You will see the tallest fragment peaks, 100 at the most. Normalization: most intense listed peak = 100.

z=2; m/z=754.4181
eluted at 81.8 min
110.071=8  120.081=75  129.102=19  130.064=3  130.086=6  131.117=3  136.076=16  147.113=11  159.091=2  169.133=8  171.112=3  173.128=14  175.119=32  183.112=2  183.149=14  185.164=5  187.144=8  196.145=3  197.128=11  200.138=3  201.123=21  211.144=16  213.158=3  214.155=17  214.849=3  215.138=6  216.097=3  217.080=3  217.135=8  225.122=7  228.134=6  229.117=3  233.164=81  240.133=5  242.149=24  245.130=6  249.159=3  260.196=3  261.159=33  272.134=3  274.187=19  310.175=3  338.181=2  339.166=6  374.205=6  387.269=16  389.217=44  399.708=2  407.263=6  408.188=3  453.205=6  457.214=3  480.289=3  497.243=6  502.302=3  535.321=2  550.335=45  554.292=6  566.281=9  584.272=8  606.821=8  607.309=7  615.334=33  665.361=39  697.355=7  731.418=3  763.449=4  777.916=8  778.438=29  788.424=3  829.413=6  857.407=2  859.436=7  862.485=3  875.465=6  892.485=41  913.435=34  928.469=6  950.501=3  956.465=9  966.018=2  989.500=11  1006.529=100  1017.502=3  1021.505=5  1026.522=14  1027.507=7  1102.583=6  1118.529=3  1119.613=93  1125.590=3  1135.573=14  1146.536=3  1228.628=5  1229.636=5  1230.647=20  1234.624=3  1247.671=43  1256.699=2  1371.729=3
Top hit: FLQLNNLDYIVR - 99%
Formula: C70H110N18O19; Monoisotopic mass: 1506.8195 Da; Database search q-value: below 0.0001; From protein: Serine/threonine-protein phosphatase 5 (100119577, A0A7M7J009); Residues: 406-417; Organism: Nasonia vitripennis; Residues the ladder does not order: F1-L2
Fragment annotation:
- y8, 1006.53
- y9, 1119.61
- a2, 233.16
- immonium F, 120.08
- y4, 550.34
- b3, 389.22
- y10, 1247.67
- y7, 892.49
- y5, 665.36
- b2, 261.16
- y10-H2O²⁺, 615.33
- y1, 175.12
- y6, 778.44
- int. LQ, 242.15
- int. LD-CO, 201.12
- y10-NH3, 1230.65
- y2, 274.19
- int. LQ-CO, 214.16
- y3, 387.27
- immonium Y, 136.08
- y8-NH3, 989.50
- y9-NH3, 1102.58
- int. LN, 228.13
- y7-NH3, 875.47
- int. IV-CO, 185.16
- int. LD, 229.12
- b4, 502.30
- int. IV, 213.16
- int. LN-CO, 200.14

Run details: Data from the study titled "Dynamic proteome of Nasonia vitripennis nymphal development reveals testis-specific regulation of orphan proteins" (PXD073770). Species sampled: Nasonia vitripennis. The digesting enzyme was trypsin. The data come from Q Exactive HF.